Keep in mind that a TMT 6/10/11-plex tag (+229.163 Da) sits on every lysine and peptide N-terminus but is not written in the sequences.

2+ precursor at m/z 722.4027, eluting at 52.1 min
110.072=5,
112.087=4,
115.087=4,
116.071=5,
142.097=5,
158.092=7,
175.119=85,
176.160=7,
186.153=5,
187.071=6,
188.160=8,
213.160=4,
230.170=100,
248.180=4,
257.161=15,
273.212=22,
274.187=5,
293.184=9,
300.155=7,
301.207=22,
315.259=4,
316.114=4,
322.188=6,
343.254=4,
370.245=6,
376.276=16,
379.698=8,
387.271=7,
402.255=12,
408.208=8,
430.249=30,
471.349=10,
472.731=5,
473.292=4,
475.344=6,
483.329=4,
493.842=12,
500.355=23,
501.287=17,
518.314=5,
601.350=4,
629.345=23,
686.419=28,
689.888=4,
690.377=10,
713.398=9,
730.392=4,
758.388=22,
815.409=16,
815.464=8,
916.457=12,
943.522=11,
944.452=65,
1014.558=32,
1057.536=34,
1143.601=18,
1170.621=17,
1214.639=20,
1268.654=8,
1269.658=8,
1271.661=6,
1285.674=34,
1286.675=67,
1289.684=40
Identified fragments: y1 +R at 175.119, y2 +V at 274.187, y3 +L at 387.271, y4 +L at 500.355, y6 +GE at 686.419, y7 +E at 815.464, y8 +Q at 943.522, y9 +A at 1014.558, y10 +E at 1143.601, b1 +A at 301.207, b2 +E at 430.249, b3 +A at 501.287, b4 +Q at 629.345, b5 +E at 758.388, b6 +G at 815.409, b7 +E at 944.452, b8 +L at 1057.536, b9 +L at 1170.621, y1-NH3 at 158.092, y2-NH3 at 257.161, y3-NH3 at 370.245, y4-NH3 at 483.329, a1 at 273.212, a2 at 402.255, a3 at 473.292, a4 at 601.350, a5 at 730.392, a7 at 916.457, precursor-H2O++ at 713.398, internal-EG at 187.071, internal-LV at 213.160, internal-GEL at 300.155, internal-EGE at 316.114, immonium R-NH3 at 112.087, whole tag at 230.170
Possible peptides:
1. AEAQEGELLVR (prob. 99%)
Elemental formula: C59[13C]4H107N16[15N]O21 | Precursor mass error: -1.6 ppm | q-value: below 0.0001 | Protein's organism: Equus caballus | Stretches of unproven order: none

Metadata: The material is from Equus caballus. Peptides were generated by digestion with trypsin. Note that the instrument was Q Exactive HF.